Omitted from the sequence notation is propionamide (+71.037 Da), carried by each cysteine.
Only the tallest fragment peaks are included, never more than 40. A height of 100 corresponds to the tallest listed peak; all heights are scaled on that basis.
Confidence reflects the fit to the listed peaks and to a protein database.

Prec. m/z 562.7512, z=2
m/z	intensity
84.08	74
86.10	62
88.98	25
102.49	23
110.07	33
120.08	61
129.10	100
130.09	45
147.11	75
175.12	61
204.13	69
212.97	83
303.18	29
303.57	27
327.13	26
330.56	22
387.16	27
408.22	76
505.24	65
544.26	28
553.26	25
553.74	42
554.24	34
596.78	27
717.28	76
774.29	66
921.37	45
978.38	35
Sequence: DRDQSDGFGK [0.99]
Modified residues: none
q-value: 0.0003
Source protein: Scinderin (SCIN, Q28046)
Species: Bos taurus
Observed mass: 1123.488 Da
Stretches of unproven order: R2-D3, Q4-D6
Fragment ions:
84.08  immonium K-NH3
120.08  immonium F
129.10  y1-H2O
130.09  y1-NH3
147.11  y1
204.13  y2
387.16  b3
408.22  y4
505.24  y9++
553.74  precursor-H2O++
554.24  precursor-NH3++
717.28  b6
774.29  b7
921.37  b8
978.38  b9

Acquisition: The origin of the sample is Bos taurus. Peptides were produced with trypsin as the protease. Instrument used: Q Exactive HF.